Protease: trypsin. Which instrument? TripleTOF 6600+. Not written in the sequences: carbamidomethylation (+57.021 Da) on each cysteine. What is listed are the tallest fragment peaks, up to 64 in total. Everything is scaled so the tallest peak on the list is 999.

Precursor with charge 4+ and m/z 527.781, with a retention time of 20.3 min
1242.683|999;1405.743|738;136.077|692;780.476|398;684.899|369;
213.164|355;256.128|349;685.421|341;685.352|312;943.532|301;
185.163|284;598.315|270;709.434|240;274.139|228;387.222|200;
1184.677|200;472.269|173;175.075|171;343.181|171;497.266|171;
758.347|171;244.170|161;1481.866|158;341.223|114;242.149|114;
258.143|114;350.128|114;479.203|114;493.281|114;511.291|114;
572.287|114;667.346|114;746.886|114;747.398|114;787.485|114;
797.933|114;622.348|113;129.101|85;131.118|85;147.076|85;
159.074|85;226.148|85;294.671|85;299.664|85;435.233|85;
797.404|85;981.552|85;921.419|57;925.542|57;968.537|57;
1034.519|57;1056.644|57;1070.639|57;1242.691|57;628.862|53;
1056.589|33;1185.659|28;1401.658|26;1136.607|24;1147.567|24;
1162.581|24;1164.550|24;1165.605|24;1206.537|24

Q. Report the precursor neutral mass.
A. 2107.095 Da, which is the difference m/z − 1.00728 multiplied by 4.

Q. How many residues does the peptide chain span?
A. The peptide is 19 residues long.

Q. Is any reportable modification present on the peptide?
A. No, none.

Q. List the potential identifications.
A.
1) SSVLQTSYGEIYASHIKPK	0.99

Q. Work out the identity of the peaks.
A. 1242.683 (y11) | 1405.743 (y12) | 136.077 (Imm-Y) | 780.476 (y7) | 256.128 (b3-H2O) | 685.352 (b7-H2O) | 943.532 (y8) | 598.315 (b6-H2O) | 709.434 (y6) | 274.139 (b3) | 387.222 (b4) | 472.269 (y8²⁺) | 497.266 (b5-H2O) | 242.149 (internal-LQ) | 746.886 (y13²⁺) | 129.101 (y1-H2O) | 147.076 (a2) | 159.074 (internal-AS) | 797.404 (y14²⁺) | 1185.659 (y10) | 1147.567 (b11-H2O)

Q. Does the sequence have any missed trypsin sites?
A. No, none.